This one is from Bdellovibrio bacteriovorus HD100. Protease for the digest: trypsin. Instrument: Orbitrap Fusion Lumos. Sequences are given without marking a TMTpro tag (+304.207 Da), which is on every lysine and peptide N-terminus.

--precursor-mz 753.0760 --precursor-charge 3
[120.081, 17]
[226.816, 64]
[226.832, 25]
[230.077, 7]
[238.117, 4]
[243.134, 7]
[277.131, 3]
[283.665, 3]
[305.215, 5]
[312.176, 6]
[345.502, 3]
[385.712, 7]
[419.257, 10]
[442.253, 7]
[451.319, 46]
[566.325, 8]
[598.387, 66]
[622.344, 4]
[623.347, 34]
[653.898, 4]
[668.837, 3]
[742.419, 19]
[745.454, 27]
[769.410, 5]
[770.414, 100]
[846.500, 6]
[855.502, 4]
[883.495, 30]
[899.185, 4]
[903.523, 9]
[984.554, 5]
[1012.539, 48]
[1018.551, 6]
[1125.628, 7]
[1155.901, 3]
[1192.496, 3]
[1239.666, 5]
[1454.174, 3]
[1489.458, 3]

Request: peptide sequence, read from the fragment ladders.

The precursor has m/z 753.0760 and charge 3+, which gives a neutral mass of 2256.206 Da.

The y series is read from the C-terminus and starts from water plus a proton (19.018):
y1 451.319: +432.301 = K(+304.21)
y2 598.387: +147.068 = F
y3 745.454: +147.067 = F
y4 846.500: +101.046 = T
y5 903.523: +57.023 = G
y6 1018.551: +115.028 = D
Gap between the last y ion and the whole peptide (MH+): 1238.66 = an unread stretch

b-ion ladder, read starting at the N-terminus, from a single proton (1.007):
b1 419.257: +418.250 = N with the terminal +304.21
b2 566.325: +147.068 = F
b3 623.347: +57.022 = G
b4 770.414: +147.067 = F
b5 883.495: +113.081 = L/I
b6 1012.539: +129.044 = E
b7 1125.628: +113.089 = L/I
b8 1239.666: +114.038 = N

The matched peptide reads NFGFIELNDGTFFK and has a calculated mass of 2256.208 Da. The steps do not tell L from I, so the letters chosen there are not shown by the ladders.

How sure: almost certain
Ions assigned:
451.32  y1 +K
598.39  y2 +F
745.45  y3 +F
846.50  y4 +T
903.52  y5 +G
1018.55  y6 +D
419.26  b1 +N
566.33  b2 +F
623.35  b3 +G
770.41  b4 +F
883.50  b5 +I
1012.54  b6 +E
1125.63  b7 +L
1239.67  b8 +N
742.42  a4
855.50  a5
230.08  ND internal
243.13  IE internal
120.08  F immonium
305.22  whole tag